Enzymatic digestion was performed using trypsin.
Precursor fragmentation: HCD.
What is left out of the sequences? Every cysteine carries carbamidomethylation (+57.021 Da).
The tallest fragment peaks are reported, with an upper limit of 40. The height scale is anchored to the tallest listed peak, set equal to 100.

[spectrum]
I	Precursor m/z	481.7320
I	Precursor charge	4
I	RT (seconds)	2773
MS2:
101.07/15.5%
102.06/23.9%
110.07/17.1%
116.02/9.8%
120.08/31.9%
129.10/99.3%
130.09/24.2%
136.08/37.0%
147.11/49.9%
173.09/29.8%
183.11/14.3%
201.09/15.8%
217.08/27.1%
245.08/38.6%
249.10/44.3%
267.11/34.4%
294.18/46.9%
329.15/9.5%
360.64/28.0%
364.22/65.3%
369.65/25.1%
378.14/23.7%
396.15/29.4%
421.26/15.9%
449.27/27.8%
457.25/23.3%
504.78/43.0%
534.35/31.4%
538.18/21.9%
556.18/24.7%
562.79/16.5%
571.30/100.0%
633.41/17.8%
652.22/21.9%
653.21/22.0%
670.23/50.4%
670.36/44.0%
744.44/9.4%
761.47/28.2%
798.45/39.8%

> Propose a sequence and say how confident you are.
EHECNIDEVKNVYFK - confident, 99%

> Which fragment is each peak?
102.06 is a1+, 110.07 is Imm-H, 120.08 is Imm-F, 129.10 is y1-H2O+, 130.09 is y1-NH3+, 136.08 is Imm-Y, 147.11 is y1+, 217.08 is int. DE-CO, 245.08 is int. DE, 249.10 is b2-H2O+, 267.11 is b2+, 294.18 is y2+, 378.14 is b3-H2O+, 396.15 is b3+, 449.27 is y7++, 457.25 is y3+, 504.78 is y8-H2O++, 538.18 is b4-H2O+, 556.18 is b4+, 562.79 is y9-NH3++, 571.30 is y9++, 652.22 is b5-H2O+, 653.21 is b5-NH3+, 670.23 is b5+, 670.36 is y5+, 798.45 is y6+